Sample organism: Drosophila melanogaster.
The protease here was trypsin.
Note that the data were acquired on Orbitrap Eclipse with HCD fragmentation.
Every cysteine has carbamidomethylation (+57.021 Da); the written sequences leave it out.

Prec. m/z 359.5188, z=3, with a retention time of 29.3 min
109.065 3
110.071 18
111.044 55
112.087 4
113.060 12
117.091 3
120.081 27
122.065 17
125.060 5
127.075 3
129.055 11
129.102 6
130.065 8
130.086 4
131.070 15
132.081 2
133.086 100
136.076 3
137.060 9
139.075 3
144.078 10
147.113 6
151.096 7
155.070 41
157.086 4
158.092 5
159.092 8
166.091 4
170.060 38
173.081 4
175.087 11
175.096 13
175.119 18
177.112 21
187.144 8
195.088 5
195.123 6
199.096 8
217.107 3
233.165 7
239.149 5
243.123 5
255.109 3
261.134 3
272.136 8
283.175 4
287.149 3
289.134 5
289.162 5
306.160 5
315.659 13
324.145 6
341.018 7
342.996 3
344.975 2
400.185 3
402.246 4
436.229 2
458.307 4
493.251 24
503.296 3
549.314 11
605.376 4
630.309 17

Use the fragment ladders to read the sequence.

The neutral mass of the precursor (m/z 359.5188, 3+) is 1075.535 Da.

Stepping through the y ions from the C-terminus, beginning from water plus a proton (19.018):
y1 175.119: +156.101 = R
y2 289.162: +114.043 = N
y3 436.229: +147.067 = F
y4 493.251: +57.022 = G
y5 630.309: +137.058 = H
Interval from the last y ion to the full peptide (MH+): 446.23 = a gap that this step does not resolve

That gives {446.23}HGFNR; these steps do not settle the rest.

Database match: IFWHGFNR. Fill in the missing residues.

446.23: IFW, 446.232 by calculation
Peptide mass: 1075.535 Da (calculated).

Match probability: 0.99
Peak identities:
110.071	H immonium
112.087	R-NH3 immonium
120.081	F immonium
158.092	y1-NH3
159.092	W immonium
175.119	y1
233.165	a2
272.136	y2-NH3
289.162	y2
315.659	y5²⁺
400.185	y6-NH3²⁺
436.229	y3
493.251	y4
630.309	y5